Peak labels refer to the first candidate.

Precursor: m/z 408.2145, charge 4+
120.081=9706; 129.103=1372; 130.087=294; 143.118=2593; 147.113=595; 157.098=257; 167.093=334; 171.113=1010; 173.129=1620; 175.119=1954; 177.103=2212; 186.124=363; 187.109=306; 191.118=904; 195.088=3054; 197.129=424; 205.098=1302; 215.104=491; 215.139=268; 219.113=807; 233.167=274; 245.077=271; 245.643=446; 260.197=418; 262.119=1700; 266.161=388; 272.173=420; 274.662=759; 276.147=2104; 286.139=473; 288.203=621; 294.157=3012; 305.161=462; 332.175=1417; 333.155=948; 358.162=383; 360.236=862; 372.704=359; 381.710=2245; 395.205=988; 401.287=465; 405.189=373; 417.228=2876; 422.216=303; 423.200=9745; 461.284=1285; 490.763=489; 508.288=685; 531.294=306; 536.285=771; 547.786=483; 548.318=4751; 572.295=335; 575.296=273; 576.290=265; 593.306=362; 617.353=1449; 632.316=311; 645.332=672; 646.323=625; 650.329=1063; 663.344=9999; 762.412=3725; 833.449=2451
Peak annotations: 175.119 y1, 360.236 y3, 461.284 y4, 548.318 y5, 274.662 y5²⁺, 663.344 y6, 332.175 y6²⁺, 762.412 y7, 381.710 y7²⁺, 833.449 y8, 417.228 y8²⁺, 490.763 y9²⁺, 547.786 y11²⁺, 195.088 b2, 294.157 b3, 423.200 b4, 536.285 b5, 593.306 b6, 650.329 b7, 531.294 y5-NH3, 645.332 y6-H2O, 646.323 y6-NH3, 372.704 y7-H2O²⁺, 276.147 b3-H2O, 405.189 b4-H2O, 575.296 b6-H2O, 632.316 b7-H2O, 167.093 a2, 266.161 a3, 395.205 a4, 508.288 a5, 129.103 internal GV-CO, 143.118 internal IG-CO, 157.098 internal GV, 171.113 internal IG, 177.103 internal GF-CO, 186.124 internal GK, 187.109 internal VD-CO, 191.118 internal FA-CO, 205.098 internal GF, 215.104 internal VD, 219.113 internal FA, 262.119 internal GGF, 286.139 internal GVE, 333.155 internal GGFA, 120.081 F immonium
Call: HGVEIGGFAVDSTGKR, probability 0.99
Mods: none
Monoisotopic mass: 1628.8271 Da
Precursor error: +1.1 ppm
Share of listed intensity explained: 90%
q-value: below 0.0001
Protein match: Semialdehyde dehydrogenase NAD-binding domain-containing protein (FUG_LOCUS89257, A0A2H3H9Z3)
Location: 339-354
Organism: Gibberella zeae
Order not fixed by the main ion series: H1-G2, G14-K15

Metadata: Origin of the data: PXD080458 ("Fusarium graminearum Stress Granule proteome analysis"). The sample comes from Fusarium graminearum. Sample details: extract: stress granule-enriched fraction. Enzymatic digestion was performed using trypsin. Mass spectrometer used: Q Exactive.